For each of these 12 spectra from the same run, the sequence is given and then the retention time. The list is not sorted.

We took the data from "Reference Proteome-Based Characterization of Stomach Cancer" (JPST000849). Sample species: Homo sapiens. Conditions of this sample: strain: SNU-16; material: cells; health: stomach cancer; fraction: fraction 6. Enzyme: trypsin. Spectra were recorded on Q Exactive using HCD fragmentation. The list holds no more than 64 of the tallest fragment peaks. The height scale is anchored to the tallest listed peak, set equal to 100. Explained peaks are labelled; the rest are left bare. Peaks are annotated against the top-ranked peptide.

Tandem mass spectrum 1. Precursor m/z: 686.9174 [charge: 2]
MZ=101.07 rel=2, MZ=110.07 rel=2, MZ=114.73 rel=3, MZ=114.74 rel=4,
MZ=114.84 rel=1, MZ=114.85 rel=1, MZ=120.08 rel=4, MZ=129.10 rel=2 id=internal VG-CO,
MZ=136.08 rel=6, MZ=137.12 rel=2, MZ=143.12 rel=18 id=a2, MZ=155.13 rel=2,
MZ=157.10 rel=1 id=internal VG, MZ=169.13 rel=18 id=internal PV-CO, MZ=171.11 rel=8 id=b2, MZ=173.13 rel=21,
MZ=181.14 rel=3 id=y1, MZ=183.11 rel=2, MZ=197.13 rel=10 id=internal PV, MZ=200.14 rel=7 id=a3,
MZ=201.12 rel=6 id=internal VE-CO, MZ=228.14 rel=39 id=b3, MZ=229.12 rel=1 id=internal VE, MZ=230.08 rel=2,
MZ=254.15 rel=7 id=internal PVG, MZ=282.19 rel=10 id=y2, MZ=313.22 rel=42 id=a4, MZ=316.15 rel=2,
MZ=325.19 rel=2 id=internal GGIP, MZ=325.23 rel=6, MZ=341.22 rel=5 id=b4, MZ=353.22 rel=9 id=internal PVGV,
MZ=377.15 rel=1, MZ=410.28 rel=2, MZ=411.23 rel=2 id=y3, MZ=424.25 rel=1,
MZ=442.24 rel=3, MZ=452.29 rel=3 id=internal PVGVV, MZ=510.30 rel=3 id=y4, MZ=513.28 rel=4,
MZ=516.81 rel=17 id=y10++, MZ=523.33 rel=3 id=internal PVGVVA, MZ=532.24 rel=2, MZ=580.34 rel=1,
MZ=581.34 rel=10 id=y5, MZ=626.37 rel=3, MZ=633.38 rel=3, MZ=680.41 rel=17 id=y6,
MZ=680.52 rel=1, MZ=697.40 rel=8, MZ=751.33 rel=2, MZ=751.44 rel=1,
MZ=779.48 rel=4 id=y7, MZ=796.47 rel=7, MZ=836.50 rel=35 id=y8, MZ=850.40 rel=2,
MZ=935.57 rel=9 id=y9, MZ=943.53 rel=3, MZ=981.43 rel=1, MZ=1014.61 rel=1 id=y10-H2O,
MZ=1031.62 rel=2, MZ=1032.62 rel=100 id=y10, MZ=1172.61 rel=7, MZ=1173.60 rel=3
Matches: {"LGGIPVGVVAVETR[+6.0201]": "99%"}
RT: 81.3 min

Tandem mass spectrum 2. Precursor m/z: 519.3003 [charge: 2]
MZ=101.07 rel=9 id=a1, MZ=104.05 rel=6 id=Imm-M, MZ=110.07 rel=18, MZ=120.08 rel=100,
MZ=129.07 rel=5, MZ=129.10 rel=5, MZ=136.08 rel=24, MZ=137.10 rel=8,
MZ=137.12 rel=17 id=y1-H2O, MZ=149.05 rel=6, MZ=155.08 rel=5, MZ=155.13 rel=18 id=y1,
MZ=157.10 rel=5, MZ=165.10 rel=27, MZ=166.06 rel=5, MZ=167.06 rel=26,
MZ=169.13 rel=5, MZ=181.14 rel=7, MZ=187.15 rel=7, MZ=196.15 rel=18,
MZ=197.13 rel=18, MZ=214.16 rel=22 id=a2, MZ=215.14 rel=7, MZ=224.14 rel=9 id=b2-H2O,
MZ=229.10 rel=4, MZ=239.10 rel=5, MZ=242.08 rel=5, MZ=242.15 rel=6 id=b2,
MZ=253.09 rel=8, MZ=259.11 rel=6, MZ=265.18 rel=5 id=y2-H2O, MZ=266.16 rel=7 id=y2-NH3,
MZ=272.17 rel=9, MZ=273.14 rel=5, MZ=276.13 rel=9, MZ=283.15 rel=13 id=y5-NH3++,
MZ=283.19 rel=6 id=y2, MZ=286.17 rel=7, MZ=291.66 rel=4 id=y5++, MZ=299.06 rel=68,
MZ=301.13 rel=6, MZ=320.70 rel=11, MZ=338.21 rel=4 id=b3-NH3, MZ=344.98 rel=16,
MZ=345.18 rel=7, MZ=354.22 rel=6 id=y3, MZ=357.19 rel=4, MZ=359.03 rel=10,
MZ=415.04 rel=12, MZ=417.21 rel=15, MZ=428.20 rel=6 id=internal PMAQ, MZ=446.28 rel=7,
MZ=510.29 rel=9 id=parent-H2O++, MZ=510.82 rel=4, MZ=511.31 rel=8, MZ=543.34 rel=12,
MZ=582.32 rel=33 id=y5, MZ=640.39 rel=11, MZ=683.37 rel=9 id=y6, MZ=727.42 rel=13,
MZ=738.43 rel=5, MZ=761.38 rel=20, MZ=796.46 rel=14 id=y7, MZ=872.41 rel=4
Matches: {"QILTPMAQK[+8.0142]": "99%"}
RT: 35.8 min

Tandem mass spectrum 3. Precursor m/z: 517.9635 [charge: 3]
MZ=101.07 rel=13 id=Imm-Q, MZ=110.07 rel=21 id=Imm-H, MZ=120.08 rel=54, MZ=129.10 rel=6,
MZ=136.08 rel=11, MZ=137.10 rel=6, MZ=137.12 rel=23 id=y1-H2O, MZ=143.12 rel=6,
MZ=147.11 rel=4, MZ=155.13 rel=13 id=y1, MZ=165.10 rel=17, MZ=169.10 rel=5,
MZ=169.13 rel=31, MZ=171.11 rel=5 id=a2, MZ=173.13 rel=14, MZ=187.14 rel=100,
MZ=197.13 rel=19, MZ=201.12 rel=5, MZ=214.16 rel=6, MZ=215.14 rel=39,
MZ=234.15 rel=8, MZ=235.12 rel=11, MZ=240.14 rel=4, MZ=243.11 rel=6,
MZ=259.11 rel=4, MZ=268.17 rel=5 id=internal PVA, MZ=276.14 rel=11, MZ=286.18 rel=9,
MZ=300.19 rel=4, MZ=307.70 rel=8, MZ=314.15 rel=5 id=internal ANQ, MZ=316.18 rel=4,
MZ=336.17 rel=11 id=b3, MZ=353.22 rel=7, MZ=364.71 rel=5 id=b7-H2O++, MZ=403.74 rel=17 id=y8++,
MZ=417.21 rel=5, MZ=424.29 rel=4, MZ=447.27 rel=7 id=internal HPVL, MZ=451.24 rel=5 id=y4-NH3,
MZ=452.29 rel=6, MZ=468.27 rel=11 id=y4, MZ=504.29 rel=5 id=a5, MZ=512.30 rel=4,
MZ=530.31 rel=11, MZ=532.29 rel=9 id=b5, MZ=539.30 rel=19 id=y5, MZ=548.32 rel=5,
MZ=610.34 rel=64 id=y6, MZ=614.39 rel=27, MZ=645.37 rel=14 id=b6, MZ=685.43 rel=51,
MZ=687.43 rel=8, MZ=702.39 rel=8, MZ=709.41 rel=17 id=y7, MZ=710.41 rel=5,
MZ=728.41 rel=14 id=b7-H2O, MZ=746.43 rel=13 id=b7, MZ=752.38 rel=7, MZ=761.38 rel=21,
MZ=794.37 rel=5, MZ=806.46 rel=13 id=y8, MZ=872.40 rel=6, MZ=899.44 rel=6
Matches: {"TPHPVLTPVAANQAK[+8.0142]": "99%"}
RT: 36.0 min

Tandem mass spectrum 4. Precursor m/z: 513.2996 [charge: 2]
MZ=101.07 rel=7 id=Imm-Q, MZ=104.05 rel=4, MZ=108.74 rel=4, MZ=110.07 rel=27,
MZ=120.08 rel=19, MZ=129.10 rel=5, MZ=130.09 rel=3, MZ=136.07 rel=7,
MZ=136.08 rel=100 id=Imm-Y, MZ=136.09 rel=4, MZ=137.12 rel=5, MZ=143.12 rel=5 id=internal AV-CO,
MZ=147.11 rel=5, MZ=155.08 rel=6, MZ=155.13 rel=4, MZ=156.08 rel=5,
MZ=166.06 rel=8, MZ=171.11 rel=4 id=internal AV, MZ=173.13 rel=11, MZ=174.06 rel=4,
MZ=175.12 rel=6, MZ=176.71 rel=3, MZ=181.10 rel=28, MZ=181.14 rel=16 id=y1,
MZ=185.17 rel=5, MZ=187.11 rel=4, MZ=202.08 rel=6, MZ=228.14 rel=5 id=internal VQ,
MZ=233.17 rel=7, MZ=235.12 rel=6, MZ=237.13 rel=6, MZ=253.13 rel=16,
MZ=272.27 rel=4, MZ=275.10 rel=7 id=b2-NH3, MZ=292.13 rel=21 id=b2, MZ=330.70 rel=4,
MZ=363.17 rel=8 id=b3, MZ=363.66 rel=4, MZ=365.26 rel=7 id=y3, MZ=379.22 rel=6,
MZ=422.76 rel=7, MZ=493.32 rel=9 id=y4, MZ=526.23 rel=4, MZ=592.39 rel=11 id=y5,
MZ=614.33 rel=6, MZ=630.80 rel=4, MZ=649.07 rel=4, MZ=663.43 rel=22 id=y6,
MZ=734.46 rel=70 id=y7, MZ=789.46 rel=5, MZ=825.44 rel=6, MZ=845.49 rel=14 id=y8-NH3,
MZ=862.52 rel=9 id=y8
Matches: {"YQAAVQALR[+6.0201]": "90%"}
RT: 34.5 min

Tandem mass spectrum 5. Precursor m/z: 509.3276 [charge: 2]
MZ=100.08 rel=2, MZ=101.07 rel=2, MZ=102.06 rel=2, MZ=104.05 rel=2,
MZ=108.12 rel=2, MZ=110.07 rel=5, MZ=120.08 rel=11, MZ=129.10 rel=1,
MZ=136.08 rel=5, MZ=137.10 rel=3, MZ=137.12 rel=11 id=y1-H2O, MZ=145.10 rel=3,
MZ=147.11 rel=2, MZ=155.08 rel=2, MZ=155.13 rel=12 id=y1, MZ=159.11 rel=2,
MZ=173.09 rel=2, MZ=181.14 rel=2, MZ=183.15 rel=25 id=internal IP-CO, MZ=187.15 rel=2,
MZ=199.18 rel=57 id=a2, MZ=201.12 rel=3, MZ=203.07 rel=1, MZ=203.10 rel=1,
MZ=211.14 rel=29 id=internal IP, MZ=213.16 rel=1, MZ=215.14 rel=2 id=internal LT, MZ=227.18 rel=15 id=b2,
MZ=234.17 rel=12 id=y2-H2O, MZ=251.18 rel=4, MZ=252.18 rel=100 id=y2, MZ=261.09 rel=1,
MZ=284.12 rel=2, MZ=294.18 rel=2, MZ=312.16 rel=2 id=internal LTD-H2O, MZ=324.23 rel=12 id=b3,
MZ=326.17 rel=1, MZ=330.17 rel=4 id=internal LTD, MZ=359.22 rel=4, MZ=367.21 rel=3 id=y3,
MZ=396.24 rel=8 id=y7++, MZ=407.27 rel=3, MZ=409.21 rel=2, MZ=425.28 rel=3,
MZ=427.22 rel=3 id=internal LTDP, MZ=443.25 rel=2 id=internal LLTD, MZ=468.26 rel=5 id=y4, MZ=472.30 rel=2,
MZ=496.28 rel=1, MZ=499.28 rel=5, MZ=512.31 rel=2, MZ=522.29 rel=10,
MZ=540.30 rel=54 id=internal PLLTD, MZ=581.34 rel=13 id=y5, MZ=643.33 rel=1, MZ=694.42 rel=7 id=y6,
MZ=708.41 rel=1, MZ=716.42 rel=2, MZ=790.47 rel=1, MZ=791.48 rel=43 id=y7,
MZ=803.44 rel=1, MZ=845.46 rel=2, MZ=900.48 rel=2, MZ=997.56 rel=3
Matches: {"IIPLLTDPK[+8.0142]": "99%"}
RT: 70.4 min

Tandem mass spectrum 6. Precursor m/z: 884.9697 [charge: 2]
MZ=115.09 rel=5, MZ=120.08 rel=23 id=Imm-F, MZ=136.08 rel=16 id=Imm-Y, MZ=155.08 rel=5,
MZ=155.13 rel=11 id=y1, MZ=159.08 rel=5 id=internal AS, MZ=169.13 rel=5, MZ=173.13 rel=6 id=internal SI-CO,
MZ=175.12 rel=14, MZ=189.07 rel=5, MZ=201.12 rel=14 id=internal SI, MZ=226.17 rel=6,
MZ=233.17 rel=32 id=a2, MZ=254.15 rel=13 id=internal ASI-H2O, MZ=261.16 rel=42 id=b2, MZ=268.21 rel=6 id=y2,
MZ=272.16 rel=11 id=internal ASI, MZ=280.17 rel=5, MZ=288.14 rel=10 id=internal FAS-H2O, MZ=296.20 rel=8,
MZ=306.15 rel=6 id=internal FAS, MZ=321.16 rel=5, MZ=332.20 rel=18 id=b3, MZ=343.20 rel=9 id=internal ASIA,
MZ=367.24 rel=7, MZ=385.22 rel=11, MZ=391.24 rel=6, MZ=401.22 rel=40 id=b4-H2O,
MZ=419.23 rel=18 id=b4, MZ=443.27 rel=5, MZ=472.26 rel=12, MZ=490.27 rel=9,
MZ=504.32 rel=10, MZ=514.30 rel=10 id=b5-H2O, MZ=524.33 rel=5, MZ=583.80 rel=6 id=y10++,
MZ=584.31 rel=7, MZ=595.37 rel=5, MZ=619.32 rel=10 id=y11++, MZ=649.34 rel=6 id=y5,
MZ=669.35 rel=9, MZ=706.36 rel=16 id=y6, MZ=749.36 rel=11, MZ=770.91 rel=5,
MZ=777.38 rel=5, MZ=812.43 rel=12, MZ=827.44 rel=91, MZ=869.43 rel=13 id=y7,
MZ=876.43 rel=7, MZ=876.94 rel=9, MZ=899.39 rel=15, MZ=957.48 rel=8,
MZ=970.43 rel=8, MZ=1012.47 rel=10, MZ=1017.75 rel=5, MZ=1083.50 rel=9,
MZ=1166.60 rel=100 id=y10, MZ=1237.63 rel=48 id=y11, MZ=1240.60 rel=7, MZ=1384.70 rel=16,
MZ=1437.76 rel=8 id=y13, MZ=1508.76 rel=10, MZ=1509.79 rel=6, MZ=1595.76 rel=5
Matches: {"IFASIAPSIYGHEDIK[+8.0142]": "90%"}
RT: 80.1 min

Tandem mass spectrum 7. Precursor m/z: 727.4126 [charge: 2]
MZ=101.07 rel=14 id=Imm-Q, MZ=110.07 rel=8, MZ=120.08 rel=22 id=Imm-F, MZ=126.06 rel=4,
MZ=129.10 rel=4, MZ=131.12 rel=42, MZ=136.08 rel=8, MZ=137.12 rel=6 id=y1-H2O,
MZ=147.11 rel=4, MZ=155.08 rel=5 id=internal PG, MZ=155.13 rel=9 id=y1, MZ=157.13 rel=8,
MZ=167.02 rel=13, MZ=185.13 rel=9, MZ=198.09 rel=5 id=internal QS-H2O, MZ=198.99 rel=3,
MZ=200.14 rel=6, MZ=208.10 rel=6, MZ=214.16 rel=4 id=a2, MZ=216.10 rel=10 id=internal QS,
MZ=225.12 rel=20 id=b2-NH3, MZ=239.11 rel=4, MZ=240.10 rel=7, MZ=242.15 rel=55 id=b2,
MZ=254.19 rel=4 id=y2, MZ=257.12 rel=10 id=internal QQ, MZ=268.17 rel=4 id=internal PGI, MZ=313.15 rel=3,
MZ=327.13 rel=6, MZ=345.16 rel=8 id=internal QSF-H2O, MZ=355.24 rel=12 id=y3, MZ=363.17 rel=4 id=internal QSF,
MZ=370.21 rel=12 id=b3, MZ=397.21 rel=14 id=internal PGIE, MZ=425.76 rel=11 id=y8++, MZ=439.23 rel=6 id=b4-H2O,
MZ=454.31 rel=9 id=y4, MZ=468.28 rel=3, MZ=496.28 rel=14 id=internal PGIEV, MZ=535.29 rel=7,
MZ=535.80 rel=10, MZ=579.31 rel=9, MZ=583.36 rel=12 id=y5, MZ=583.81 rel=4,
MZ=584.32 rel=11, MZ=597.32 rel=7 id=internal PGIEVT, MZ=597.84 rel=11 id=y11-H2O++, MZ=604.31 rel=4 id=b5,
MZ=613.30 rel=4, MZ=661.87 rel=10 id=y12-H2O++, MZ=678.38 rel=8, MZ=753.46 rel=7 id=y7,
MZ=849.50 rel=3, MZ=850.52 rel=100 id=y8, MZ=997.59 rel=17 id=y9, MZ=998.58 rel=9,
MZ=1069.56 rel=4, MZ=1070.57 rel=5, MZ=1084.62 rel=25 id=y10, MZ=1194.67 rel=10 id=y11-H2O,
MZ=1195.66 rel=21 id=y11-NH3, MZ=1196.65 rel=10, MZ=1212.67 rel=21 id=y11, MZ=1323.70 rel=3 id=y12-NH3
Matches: {"LQQSFPGIEVTVK[+8.0142]": "99%"}
RT: 77.4 min

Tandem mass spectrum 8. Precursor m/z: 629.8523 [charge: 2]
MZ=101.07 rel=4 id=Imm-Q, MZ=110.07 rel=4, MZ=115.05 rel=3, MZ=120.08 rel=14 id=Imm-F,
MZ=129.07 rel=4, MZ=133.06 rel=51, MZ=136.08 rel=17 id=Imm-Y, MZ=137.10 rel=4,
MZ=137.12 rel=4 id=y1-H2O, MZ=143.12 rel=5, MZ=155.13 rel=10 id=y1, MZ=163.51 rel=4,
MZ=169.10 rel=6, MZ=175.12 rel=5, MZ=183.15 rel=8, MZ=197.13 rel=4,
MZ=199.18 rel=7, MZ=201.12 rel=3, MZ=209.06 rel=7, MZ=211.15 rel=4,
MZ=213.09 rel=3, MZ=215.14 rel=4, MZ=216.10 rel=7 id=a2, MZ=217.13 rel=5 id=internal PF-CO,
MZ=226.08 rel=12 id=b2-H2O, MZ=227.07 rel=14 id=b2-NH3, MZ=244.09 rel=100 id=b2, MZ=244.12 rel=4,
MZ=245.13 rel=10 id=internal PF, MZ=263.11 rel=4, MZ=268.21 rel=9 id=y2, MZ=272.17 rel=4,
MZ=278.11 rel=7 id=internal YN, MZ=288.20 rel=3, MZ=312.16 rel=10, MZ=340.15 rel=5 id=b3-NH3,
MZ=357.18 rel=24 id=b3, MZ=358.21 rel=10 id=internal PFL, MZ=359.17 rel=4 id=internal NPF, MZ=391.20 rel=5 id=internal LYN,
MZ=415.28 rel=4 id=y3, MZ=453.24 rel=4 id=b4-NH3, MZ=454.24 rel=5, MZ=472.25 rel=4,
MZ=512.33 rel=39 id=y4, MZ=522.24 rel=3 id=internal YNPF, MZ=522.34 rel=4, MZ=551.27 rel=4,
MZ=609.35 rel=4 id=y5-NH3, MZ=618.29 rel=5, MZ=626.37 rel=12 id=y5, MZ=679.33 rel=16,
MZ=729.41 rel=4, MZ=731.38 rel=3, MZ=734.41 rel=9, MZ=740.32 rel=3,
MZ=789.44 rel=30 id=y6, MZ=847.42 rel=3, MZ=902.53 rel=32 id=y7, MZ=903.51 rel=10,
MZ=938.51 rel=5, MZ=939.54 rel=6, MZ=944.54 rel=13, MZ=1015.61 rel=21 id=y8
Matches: {"DQLLYNPFLK[+8.0142]": "99%"}
RT: 90.3 min

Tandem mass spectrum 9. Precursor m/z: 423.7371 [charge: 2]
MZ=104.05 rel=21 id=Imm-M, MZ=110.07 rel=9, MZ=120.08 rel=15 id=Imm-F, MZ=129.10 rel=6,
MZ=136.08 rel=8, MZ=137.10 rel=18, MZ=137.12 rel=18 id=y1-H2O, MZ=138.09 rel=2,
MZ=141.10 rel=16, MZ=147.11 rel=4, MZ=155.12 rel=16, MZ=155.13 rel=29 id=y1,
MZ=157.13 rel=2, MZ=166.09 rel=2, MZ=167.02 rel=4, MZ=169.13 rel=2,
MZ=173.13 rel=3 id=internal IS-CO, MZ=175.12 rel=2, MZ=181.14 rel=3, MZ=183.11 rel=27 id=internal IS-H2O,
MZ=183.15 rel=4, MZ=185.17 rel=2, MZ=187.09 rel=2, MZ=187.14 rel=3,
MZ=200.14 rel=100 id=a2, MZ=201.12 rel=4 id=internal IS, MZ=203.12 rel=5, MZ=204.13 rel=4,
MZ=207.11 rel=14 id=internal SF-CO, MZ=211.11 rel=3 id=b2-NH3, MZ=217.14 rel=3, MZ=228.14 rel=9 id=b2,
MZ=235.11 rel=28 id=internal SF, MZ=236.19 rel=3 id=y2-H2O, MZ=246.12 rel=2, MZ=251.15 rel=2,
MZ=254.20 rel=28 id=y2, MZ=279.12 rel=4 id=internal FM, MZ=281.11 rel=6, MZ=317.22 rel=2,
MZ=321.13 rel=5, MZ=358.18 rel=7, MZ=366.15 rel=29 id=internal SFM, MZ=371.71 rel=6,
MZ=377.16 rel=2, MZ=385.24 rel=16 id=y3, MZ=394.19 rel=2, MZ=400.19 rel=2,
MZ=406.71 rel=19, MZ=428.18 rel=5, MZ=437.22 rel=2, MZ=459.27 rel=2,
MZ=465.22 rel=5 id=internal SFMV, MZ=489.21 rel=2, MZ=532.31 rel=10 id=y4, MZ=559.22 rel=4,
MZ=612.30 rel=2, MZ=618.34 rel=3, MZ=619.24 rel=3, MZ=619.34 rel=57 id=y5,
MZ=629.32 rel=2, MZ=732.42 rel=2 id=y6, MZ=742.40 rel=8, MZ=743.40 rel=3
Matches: {"NISFMVK[+8.0142]": "99%"}
RT: 55.1 min

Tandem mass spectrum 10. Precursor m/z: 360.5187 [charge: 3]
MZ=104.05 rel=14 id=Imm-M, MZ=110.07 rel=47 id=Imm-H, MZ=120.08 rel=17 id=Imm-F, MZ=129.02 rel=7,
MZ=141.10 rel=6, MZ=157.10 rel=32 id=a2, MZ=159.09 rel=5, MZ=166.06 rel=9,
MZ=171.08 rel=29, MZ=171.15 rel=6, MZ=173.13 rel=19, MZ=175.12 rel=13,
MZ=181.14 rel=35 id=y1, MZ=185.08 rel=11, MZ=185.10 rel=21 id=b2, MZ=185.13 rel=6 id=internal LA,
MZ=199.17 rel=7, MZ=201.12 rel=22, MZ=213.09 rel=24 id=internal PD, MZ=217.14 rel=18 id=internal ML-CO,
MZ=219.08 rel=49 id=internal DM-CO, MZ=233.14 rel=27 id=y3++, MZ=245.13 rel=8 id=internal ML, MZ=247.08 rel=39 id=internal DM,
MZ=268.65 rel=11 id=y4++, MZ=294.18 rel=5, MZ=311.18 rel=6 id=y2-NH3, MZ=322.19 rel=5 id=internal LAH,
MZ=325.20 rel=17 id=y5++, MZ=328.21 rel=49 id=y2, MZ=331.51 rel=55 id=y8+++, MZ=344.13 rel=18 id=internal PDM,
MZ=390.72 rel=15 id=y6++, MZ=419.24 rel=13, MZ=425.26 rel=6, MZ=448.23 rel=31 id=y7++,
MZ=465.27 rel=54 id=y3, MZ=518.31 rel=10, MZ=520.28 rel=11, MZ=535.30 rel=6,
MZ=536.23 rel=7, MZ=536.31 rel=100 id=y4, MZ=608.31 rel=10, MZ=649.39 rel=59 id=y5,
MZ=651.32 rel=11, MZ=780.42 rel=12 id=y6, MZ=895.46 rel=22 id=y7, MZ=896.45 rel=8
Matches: {"SPDMLAHFR[+6.0201]": "99%"}
RT: 51.4 min

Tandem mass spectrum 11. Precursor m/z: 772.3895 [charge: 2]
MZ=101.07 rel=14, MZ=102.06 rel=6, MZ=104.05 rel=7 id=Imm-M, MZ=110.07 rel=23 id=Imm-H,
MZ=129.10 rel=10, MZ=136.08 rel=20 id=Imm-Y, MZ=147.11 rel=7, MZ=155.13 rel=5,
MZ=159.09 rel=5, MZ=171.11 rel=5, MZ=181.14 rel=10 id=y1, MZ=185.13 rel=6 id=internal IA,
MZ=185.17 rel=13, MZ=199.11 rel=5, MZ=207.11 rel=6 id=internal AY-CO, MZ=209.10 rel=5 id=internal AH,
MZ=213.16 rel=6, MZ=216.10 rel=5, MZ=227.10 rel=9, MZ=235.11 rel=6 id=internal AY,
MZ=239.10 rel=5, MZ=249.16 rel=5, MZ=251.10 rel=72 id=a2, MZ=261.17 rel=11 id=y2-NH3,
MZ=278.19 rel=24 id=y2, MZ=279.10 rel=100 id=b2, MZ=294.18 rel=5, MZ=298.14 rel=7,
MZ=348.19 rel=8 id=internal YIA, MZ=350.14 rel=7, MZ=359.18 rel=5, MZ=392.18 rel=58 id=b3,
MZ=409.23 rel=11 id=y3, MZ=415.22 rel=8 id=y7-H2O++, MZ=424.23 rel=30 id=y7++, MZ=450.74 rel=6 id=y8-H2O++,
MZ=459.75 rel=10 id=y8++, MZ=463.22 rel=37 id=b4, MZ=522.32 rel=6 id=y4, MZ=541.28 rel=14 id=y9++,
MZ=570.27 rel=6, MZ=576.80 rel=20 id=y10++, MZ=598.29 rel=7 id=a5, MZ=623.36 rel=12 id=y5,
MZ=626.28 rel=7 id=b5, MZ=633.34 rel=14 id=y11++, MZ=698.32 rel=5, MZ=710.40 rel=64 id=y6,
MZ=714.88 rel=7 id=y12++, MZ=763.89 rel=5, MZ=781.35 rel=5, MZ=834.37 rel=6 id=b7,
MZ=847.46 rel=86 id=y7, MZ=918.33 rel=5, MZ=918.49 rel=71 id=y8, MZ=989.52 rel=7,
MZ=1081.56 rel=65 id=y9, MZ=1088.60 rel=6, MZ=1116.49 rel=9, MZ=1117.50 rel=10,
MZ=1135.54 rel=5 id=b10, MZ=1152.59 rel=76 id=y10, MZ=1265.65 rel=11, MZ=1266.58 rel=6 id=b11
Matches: {"DYIAYAHSTIMPR[+6.0201]": "99%"}
RT: 68.1 min

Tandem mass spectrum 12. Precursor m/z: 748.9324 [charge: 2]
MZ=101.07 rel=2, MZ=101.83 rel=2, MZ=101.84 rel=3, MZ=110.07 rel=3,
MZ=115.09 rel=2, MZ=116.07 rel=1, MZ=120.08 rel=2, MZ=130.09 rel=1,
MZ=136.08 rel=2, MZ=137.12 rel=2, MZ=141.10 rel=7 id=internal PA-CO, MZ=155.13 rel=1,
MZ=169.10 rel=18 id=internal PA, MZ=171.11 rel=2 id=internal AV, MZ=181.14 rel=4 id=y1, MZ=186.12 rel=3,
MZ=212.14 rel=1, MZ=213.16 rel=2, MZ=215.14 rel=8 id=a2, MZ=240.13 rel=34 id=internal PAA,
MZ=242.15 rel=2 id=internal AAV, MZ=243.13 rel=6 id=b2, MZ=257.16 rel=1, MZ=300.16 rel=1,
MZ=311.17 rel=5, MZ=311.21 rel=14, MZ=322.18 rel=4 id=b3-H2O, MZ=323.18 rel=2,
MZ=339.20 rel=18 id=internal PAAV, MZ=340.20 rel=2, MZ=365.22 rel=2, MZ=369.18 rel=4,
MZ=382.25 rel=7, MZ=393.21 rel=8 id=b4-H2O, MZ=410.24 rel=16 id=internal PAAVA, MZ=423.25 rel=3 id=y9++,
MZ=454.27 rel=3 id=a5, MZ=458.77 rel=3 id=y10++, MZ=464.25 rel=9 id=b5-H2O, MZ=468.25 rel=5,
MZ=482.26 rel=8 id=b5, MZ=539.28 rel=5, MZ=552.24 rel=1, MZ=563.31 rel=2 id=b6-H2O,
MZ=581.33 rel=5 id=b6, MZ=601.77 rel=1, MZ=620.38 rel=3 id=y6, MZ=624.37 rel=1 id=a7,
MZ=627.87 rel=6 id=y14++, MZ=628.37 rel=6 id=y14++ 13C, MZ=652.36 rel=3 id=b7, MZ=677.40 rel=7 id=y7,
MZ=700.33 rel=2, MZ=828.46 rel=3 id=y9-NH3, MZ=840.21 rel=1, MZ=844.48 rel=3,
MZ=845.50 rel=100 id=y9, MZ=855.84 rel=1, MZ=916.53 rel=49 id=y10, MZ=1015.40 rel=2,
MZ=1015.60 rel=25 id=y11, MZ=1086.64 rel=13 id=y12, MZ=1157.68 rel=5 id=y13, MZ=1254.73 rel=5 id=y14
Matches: {"ELPAAVAPAGPASLAR[+6.0201]": "99%"}
RT: 67.1 min